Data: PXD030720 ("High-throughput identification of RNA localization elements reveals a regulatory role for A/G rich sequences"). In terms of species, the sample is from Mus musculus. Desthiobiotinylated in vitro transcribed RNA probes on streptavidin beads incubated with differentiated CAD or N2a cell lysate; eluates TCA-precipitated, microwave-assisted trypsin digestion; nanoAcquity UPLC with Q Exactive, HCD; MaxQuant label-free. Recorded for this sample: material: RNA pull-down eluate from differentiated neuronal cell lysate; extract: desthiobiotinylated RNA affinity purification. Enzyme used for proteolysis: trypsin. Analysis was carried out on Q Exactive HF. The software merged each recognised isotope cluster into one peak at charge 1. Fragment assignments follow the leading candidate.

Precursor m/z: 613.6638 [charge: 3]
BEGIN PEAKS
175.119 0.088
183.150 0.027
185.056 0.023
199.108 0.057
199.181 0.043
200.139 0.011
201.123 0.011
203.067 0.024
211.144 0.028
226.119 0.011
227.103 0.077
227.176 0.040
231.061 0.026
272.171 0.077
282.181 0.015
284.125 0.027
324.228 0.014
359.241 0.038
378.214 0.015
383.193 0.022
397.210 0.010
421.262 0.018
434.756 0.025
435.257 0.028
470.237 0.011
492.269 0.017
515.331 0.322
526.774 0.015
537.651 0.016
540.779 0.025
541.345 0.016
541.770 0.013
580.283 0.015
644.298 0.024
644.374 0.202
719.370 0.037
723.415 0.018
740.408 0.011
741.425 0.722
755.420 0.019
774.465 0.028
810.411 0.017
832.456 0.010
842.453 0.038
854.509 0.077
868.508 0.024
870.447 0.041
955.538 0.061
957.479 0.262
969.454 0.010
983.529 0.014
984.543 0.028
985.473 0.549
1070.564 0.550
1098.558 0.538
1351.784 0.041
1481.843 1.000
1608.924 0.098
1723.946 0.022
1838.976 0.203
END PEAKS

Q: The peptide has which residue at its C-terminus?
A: The residue is arginine (R).

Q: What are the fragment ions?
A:
* 175.119 = y1
* 183.150 = internal-IP-CO
* 199.108 = internal-PE-CO
* 203.067 = a2
* 211.144 = internal-IP
* 227.103 = internal-PE
* 231.061 = b2
* 284.125 = internal-PEG
* 359.241 = y3
* 383.193 = internal-PEGV
* 397.210 = internal-IPEG
* 515.331 = y5
* 540.779 = b9-H2O^2
* 644.298 = b5
* 644.374 = y6
* 723.415 = y7-H2O
* 741.425 = y7
* 854.509 = y8
* 957.479 = a8
* 984.543 = y9-NH3
* 985.473 = b8
* 1070.564 = a9
* 1098.558 = b9
* 1351.784 = y12
* 1608.924 = y14
* 1723.946 = y15
* 1838.976 = precursor

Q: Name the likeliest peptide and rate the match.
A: DDKERPPFIPEGVIAR 99%

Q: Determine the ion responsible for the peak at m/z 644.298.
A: The m/z 644.298 peak is b5, meaning the first 5 residues (DDKER), charge 1+.

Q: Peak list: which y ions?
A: y1, y3, y5, y6, y7, y8, y12, y14 and y15.

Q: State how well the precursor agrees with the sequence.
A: m/z calculated: 613.6635. Resulting error: +0.5 ppm.

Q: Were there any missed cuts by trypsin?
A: 1 in total, after K3.